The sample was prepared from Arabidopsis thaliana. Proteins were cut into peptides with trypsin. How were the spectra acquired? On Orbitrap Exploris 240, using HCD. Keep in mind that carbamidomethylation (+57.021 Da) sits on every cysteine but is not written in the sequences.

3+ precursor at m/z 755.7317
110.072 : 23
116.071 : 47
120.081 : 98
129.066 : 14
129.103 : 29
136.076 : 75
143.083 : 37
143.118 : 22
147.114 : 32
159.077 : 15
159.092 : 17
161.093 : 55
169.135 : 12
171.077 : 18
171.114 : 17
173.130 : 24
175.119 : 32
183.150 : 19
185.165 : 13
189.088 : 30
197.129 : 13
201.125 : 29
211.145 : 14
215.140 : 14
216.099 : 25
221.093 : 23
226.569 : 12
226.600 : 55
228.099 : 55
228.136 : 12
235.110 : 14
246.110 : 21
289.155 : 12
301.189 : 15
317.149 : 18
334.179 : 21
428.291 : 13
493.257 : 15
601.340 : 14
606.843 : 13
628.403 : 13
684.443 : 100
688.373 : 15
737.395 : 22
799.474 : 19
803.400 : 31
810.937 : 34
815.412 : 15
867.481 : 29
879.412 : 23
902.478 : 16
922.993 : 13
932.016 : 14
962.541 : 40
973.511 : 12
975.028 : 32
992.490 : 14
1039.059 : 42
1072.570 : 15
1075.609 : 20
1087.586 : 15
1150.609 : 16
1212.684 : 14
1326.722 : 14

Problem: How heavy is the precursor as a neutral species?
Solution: Neutral mass: 2264.173 Da; formula: (m/z − 1.00728) × 3.

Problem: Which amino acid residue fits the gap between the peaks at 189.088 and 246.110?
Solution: The residue matching the gap of 57.022 is glycine (G), residue mass 57.021.

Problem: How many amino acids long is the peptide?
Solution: The peptide has 20 residues.

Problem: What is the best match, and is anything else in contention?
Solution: STGASQIFFNHLYDPLSLVR (prob. 99%)

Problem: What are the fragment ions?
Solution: 110.072: immonium H, 120.081: immonium F, 129.066: internal-GA, 136.076: immonium Y, 159.077: internal-TG, 161.093: a2, 171.077: b2-18, 173.130: internal-LS-28, 175.119: y1, 183.150: internal-PL-28, 189.088: b2, 201.125: internal-LS, 211.145: internal-PL, 216.099: internal-SQ, 228.099: b3-18, 246.110: b3, 289.155: a4, 317.149: b4, 606.843: y10(2+), 684.443: y6, 737.395: y12(2+), 799.474: y7, 810.937: y13(2+), 867.481: y14(2+), 922.993: y15-17(2+), 962.541: y8, 975.028: y16(2+), 1039.059: y18(2+), 1075.609: y9, 1212.684: y10, 1326.722: y11

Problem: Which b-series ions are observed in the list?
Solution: b2, b3 and b4.

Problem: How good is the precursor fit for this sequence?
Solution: m/z (calc) = 755.7269; error = +6.3 ppm.